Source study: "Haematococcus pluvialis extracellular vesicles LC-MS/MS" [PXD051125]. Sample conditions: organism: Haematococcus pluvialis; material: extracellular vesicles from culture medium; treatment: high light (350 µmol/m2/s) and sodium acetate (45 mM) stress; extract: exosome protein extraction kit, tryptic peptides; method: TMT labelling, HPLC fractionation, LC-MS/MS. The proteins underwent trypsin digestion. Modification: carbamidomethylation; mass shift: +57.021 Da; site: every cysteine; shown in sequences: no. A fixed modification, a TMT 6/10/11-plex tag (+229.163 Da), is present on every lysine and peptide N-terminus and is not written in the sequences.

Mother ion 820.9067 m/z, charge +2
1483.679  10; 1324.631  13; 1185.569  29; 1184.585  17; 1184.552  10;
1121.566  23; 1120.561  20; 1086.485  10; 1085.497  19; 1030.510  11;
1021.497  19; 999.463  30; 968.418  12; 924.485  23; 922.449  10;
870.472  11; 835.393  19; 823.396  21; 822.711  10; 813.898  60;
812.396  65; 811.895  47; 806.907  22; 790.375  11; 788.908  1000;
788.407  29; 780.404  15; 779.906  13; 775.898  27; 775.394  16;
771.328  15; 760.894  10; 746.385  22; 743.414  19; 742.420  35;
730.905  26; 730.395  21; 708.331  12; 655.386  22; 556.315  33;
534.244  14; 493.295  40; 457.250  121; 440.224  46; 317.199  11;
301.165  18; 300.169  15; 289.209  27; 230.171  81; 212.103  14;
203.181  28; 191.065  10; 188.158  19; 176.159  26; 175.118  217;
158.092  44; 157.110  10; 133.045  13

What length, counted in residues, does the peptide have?
13 amino acid residues.

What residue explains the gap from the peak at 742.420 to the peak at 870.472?
Measured gap 128.052 versus residue mass 128.059: a match to glutamine (Q).

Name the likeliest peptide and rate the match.
SM[+15.9949]FCQSVVPGGAR
P(correct): 0.99

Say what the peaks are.
158.092 [y1-NH3], 175.118 [y1], 212.103 [internal PGG], 230.171 [tag ion], 289.209 [a1], 317.199 [b1], 440.224 [y5-NH3], 457.250 [y5], 556.315 [y6], 655.386 [y7], 742.420 [y8], 771.328 [b4], 788.908 [prec-CH4SO^2+], 811.895 [prec-H2O^2+], 812.396 [prec-NH3^2+], 835.393 [b5-CH4SO], 870.472 [y9], 968.418 [b6-H2O], 1021.497 [b7-CH4SO], 1030.510 [y10], 1085.497 [b7], 1120.561 [b8-CH4SO], 1121.566 [b8-CH4SO 13C], 1184.552 [b8], 1324.631 [y12]

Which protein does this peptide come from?
Golgi apparatus protein 1 (HaLaN_05313, A0A699YL69, Haematococcus lacustris), residues 563 to 575.